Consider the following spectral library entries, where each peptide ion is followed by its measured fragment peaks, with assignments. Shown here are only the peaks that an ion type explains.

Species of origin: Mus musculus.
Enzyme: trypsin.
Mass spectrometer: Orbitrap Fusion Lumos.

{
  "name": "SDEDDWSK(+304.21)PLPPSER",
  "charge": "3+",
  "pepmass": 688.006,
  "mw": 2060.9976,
  "msms": [[158.092, 4, "y1-NH3"], [159.091, 18, "immonium W"], [175.071, 7, "a2"], [175.118, 18, "y1"], [185.055, 3, "b2-H2O"], [203.066, 14, "b2"], [305.214, 36, "whole tag"], [332.108, 4, "b3"], [342.092, 7, "internal DED-H2O"], [360.103, 5, "internal DED"], [411.187, 4, "internal PPSE"], [471.219, 7, "y4-NH3"], [488.245, 15, "y4"], [562.161, 4, "b5"], [568.271, 25, "y5-NH3"], [585.298, 71, "y5"], [698.381, 5, "y6"], [795.434, 100, "y7"], [1227.737, 7, "y8"], [1314.767, 8, "y9"], [1500.846, 4, "y10"]]
}
Certainty: very high

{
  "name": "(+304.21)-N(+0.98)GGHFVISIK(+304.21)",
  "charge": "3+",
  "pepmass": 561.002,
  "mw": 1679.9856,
  "msms": [[110.071, 17, "immonium H"], [120.080, 16, "immonium F"], [219.149, 2, "internal FV-CO"], [247.144, 1, "internal FV"], [305.214, 4, "whole tag"], [420.241, 8, "b1"], [451.319, 26, "y1"], [477.263, 3, "b2"], [506.289, 2, "a3"], [534.284, 38, "b3"], [564.404, 10, "y2"], [643.347, 59, "a4"], [651.435, 23, "y3"], [671.342, 100, "b4"], [764.519, 12, "y4"], [790.416, 15, "a5"], [800.400, 1, "b5-H2O"], [818.411, 30, "b5"], [863.587, 4, "y5"], [889.484, 5, "a6"], [917.479, 8, "b6"], [1099.584, 2, "b8-H2O"]]
}
Certainty: very high

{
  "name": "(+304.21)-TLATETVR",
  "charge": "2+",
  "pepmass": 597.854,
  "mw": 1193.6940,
  "msms": [[112.087, 7, "immonium R-NH3"], [158.092, 21, "y1-NH3"], [175.119, 100, "y1"], [257.160, 9, "y2-NH3"], [274.187, 12, "y2"], [305.214, 22, "whole tag"], [358.208, 11, "y3-NH3"], [375.234, 37, "y3"], [406.261, 19, "b1"], [504.277, 5, "y4"], [519.345, 25, "b2"], [590.382, 37, "b3"], [605.323, 6, "y5"], [673.419, 11, "b4-H2O"], [676.361, 15, "y6"], [691.429, 15, "b4"], [789.444, 14, "y7"], [820.470, 20, "b5"], [903.506, 10, "b6-H2O"], [921.515, 11, "b6"]]
}
Certainty: very high

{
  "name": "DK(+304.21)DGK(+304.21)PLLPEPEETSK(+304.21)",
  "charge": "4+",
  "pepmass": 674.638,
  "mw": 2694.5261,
  "msms": [[183.149, 24, "internal PL-CO"], [199.107, 47, "internal PE-CO"], [211.144, 20, "internal PL"], [227.102, 52, "internal PE"], [241.082, 4, "internal EE-H2O"], [259.092, 6, "internal EE"], [269.679, 5, "y2²⁺"], [305.214, 54, "whole tag"], [324.155, 4, "internal PEP"], [340.186, 4, "internal LPE"], [356.145, 33, "internal EPE"], [451.319, 85, "y1"], [453.197, 5, "internal PEPE"], [457.193, 4, "internal PEET"], [490.330, 13, "internal GK(+304.21)"], [538.351, 79, "y2"], [548.335, 9, "b2"], [582.239, 5, "internal PEPEE"], [621.385, 6, "y3-H2O"], [639.398, 61, "y3"], [663.362, 20, "b3"], [750.428, 12, "y4-H2O"], [768.440, 40, "y4"], [879.469, 7, "y5-H2O"], [897.483, 23, "y5"], [976.525, 19, "y6-H2O"], [994.535, 75, "y6"], [1037.658, 21, "internal K(+304.21)DGK(+304.21)"], [1124.690, 34, "a5"], [1152.684, 100, "b5"], [1220.627, 15, "y8"], [1249.738, 13, "b6"], [1334.826, 29, "a7"], [1362.820, 79, "b7"], [1447.909, 24, "a8"], [1475.903, 67, "b8"], [1673.999, 6, "a10"], [1701.998, 21, "b10"]]
}
Certainty: very high

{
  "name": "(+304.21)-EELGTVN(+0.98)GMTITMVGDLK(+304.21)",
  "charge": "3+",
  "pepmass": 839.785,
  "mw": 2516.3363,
  "msms": [[272.123, 7, "internal VN(+0.98)G"], [286.139, 10, "internal GDL"], [298.175, 6, "internal TIT-H2O"], [305.214, 18, "whole tag"], [316.186, 7, "internal TIT"], [385.207, 5, "internal VGDL"], [405.143, 7, "internal N(+0.98)GMT"], [434.256, 13, "b1"], [451.319, 100, "y1"], [563.298, 27, "b2"], [564.403, 49, "y2"], [676.382, 29, "b3"], [679.430, 11, "y3"], [733.403, 25, "b4"], [736.451, 49, "y4"], [806.456, 7, "a5"], [816.441, 21, "b5-H2O"], [834.451, 47, "b5"], [835.519, 17, "y5"], [905.522, 8, "a6"], [915.508, 26, "b6-H2O"], [933.518, 44, "b6"], [966.558, 8, "y6"], [1048.546, 9, "b7"], [1077.575, 4, "a8"], [1087.557, 7, "b8-H2O"], [1105.567, 28, "b8"], [1236.606, 14, "b9"], [1319.643, 8, "b10-H2O"], [1337.660, 4, "b10"]]
}
Certainty: very high

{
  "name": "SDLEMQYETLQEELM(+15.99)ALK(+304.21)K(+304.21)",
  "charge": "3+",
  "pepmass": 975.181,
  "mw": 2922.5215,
  "msms": [[136.075, 23, "immonium Y"], [175.071, 7, "a2"], [203.065, 26, "b2"], [305.213, 41, "whole tag"], [316.149, 67, "b3"], [417.197, 20, "a4"], [427.181, 17, "b4-H2O"], [442.313, 13, "y2²⁺"], [445.192, 54, "b4"], [451.319, 100, "y1"], [498.856, 9, "y3²⁺"], [534.374, 17, "y4²⁺"], [576.233, 14, "b5"], [607.892, 12, "y5²⁺"], [704.289, 10, "b6"], [857.510, 7, "y9²⁺"], [883.619, 42, "y2"], [996.701, 12, "y3"], [1067.741, 26, "y4"], [1150.776, 44, "y5-CH4SO"], [1263.863, 18, "y6-CH4SO"], [1392.908, 16, "y7-CH4SO"], [1456.905, 13, "y7"], [1650.005, 17, "y9-CH4SO"], [1763.088, 15, "y10-CH4SO"], [1864.134, 12, "y11-CH4SO"]]
}
Certainty: very high